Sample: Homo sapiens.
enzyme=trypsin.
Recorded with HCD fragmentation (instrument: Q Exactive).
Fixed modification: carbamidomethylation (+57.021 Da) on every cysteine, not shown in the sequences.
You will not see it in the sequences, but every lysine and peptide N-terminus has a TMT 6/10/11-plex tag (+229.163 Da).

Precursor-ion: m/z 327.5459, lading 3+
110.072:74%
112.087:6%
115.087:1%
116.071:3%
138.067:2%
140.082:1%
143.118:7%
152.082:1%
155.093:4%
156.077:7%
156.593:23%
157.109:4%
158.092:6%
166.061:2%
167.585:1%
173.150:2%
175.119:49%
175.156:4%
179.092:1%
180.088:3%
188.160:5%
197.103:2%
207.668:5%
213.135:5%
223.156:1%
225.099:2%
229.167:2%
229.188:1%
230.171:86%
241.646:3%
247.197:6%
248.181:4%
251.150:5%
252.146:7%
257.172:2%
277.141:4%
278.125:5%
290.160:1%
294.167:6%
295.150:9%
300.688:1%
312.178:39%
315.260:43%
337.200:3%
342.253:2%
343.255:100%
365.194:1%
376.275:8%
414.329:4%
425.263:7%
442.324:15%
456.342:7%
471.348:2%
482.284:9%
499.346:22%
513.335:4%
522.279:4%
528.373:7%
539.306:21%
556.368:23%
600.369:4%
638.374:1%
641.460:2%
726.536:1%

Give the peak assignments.
b1 at 343.255; whole tag at 230.171; H immonium at 110.072; y1 at 175.119; a1 at 315.260; y2 at 312.178; b4 at 556.368; y2^2 at 156.593; b3 at 499.346; y5 at 539.306; b2 at 442.324; y2-NH3 at 295.150; y4 at 482.284; y3 at 425.263; a4 at 528.373; y2-H2O at 294.167; R-NH3 immonium at 112.087; y1-NH3 at 158.092; y3^2 at 213.135; LH internal at 251.150; y5-NH3 at 522.279; a2 at 414.329; y1-H2O at 157.109; y4^2 at 241.646; a3 at 471.348; y6 at 638.374; GGLH internal at 365.194; LH-CO internal at 223.156

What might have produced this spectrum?
#1 LVGGLHR | 0.99

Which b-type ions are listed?
b1, b2, b3 and b4.

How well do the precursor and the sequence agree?
Theory gives m/z 327.5449; the error is then +2.9 ppm.

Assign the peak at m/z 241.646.
The peak at m/z 241.646 is the ion y4^2, which here means the last 4 residues (GLHR), charge 2+.

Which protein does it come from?
CD5 antigen-like (CD5L, O43866), residues 26 to 32.